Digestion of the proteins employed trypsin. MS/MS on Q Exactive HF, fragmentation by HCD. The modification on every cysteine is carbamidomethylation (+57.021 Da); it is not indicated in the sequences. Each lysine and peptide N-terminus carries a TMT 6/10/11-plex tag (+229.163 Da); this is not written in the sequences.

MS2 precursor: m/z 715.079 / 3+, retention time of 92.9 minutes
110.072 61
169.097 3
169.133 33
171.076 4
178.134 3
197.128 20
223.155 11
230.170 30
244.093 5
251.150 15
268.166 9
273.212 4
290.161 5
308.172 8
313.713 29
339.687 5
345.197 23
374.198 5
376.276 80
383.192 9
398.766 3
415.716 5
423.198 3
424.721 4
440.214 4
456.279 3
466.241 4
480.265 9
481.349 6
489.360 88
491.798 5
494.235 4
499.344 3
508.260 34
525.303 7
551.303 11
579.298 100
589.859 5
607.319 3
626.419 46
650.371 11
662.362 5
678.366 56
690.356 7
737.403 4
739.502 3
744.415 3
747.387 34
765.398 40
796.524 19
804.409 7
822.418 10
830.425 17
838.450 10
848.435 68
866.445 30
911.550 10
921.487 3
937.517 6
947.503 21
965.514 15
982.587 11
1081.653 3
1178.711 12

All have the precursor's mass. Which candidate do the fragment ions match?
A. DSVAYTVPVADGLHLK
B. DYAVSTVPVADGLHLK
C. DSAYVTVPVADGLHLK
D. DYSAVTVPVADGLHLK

(B)
Ion matches (b and y): 18 for A, 21 for B, 18 for C and 19 for D.

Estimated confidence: 99%
Matched peaks: 110.07 (imm. H), 169.13 (internal VP-CO), 197.13 (internal VP), 223.16 (internal LH-CO), 230.17 (whole tag), 244.09 (internal ADG), 251.15 (internal LH), 268.17 (internal PVA), 308.17 (internal GLH), 313.71 (y3++), 345.20 (b1), 376.28 (y1), 383.19 (internal PVAD), 398.77 (y5++), 423.20 (internal DGLH), 440.21 (internal PVADG), 456.28 (y6++), 480.27 (a2), 489.36 (y2), 491.80 (y7++), 508.26 (b2), 551.30 (a3), 579.30 (b3), 589.86 (y9++), 626.42 (y3), 650.37 (a4), 678.37 (b4), 737.40 (a5), 739.50 (y4), 747.39 (b5-H2O), 765.40 (b5), 796.52 (y5), 838.45 (a6), 848.44 (b6-H2O), 866.45 (b6), 911.55 (y6), 937.52 (a7), 947.50 (b7-H2O), 965.51 (b7), 982.59 (y7), 1081.65 (y8), 1178.71 (y9)